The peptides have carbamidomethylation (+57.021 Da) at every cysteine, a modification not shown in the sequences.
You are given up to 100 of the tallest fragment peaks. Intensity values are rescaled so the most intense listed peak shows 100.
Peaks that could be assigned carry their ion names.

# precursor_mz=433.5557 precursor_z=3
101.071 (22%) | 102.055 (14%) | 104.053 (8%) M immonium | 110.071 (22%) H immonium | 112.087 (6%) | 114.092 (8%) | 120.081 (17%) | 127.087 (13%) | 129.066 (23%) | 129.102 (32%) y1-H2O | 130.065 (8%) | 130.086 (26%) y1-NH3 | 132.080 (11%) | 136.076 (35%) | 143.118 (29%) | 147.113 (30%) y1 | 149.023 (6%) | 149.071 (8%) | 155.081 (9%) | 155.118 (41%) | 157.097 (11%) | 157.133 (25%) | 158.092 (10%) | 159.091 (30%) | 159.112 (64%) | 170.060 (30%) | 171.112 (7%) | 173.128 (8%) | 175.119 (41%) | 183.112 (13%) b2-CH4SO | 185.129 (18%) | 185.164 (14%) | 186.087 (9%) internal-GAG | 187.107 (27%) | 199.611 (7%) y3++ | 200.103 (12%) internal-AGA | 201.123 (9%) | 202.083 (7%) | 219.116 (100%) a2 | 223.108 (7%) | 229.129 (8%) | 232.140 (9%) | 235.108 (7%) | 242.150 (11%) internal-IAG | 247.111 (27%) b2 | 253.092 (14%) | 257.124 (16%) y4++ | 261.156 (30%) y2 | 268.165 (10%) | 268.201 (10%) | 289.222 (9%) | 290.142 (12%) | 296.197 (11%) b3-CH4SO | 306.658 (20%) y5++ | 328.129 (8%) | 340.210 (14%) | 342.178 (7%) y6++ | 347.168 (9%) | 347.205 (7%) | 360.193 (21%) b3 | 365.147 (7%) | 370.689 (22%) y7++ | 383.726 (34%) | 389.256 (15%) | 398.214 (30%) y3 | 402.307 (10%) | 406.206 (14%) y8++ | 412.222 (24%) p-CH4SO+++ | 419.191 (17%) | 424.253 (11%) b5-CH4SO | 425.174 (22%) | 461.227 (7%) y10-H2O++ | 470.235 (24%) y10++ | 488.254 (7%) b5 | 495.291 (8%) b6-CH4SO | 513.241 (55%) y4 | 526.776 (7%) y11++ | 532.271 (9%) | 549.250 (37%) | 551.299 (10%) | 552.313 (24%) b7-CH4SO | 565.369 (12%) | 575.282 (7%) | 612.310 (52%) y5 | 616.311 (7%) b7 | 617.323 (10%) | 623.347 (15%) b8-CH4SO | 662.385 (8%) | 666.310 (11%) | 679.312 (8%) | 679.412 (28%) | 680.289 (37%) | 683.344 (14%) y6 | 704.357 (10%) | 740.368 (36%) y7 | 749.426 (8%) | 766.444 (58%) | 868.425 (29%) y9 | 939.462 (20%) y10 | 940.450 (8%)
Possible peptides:
  M(ox)VIAGAGAVDHNK (near certain, 99%)
Molecular formula: C54H91N17O18S | Precursor error: +0.3 ppm | Backbone bonds with an ion: 11 of 12 | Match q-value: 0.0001 | Precursor neutral mass: 1297.645 Da | Residues the ladder does not order: M1-V2

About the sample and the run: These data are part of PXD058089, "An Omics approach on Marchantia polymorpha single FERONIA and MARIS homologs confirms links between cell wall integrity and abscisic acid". Biological source: Marchantia polymorpha. Sample conditions: run type: fraction series; material: thallus with rhizoids; pooled conditions: Tak-1, Tak-2, Mpfer-1, Mpmri-1; extract: strong cation exchange fractionation; fraction: SCX fraction 7. Digestion was done with trypsin. Run on Q Exactive Plus, fragmented with HCD.